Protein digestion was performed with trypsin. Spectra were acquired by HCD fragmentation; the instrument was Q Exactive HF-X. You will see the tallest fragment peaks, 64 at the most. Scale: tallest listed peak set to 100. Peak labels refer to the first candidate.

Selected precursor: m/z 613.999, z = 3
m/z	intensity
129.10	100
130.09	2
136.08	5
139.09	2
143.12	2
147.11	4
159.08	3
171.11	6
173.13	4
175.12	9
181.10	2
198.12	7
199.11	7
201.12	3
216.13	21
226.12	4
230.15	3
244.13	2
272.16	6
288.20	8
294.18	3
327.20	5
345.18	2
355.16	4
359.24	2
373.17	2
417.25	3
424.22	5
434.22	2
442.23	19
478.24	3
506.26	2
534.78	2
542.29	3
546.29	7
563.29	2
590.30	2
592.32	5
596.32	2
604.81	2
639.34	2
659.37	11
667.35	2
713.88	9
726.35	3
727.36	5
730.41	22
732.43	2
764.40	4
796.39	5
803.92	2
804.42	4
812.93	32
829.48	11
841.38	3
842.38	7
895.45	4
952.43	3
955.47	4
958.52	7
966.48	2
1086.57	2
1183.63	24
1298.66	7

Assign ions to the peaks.
812.93: y(14)^2
1183.63: y(10)
730.41: y(6)
216.13: b(2)
442.23: internal PTKD
659.37: y(5)
829.48: y(7)
713.88: y(12)^2
175.12: y(1)
288.20: y(2)
198.12: b(2)-18
1298.66: y(11)
546.29: y(4)
958.52: y(8)
199.11: b(2)-17
171.11: internal VA
327.20: internal KPT
592.32: y(10)^2
226.12: internal PQ
355.16: internal PQE
764.40: y(13)^2
804.42: y(14)-17^2
230.15: internal TK
417.25: y(3)
542.29: y(14)^3
667.35: internal PTKDPQ
345.18: internal TKD
244.13: internal KD
1086.57: y(9)
143.12: internal VA-28
639.34: b(6)-18
506.26: b(9)^2
803.92: y(14)-18^2

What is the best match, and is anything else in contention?
SKPTKDPQEVALEEIR
ID confidence: secure, 99%
Competing matches: none in contention